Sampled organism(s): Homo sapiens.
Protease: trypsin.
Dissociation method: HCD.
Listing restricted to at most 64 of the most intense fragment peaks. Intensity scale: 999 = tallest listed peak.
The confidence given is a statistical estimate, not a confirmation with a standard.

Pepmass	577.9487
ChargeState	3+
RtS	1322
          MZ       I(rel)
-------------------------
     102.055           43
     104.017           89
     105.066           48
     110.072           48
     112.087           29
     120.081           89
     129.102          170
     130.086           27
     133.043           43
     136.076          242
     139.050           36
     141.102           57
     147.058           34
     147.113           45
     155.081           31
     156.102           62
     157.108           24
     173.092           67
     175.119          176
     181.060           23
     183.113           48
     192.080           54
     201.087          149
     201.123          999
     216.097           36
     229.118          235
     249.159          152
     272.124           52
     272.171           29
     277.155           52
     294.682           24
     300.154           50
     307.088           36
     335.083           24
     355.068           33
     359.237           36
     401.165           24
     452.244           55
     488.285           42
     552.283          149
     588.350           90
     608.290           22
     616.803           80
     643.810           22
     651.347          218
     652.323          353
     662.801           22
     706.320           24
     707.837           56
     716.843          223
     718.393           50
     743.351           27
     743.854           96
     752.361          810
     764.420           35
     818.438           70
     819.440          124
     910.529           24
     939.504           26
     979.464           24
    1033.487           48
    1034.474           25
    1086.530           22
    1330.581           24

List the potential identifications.
DIAEAEAEWEKRER
Conf.: 99%
Other candidates: none in contention

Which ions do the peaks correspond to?
175.119 = y1, 588.350 = y4, 294.682 = y4²⁺, 452.244 = y6²⁺, 552.283 = y8²⁺, 616.803 = y9²⁺, 652.323 = y10²⁺, 716.843 = y11²⁺, 752.361 = y12²⁺, 229.118 = b2, 300.154 = b3, 157.108 = y1-H2O, 1086.530 = y8-NH3, 608.290 = y9-NH3²⁺, 643.810 = y10-NH3²⁺, 707.837 = y11-H2O²⁺, 743.351 = y12-H2O²⁺, 743.854 = y12-NH3²⁺, 706.320 = b12-NH3²⁺, 201.123 = a2, 173.092 = AE-CO internal, 201.087 = AE internal, 272.124 = AEA internal, 401.165 = AEAE internal, 102.055 = imm E, 112.087 = imm R-NH3

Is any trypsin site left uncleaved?
The chain stayed uncut after K11 and R12, which makes 2.

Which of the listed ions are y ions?
y1, y4, y6, y8, y9, y10, y11 and y12.

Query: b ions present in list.
b2 and b3.

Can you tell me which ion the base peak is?
Identity of m/z 201.123: a2 - the first 2 residues (DI), charge 1+, minus CO.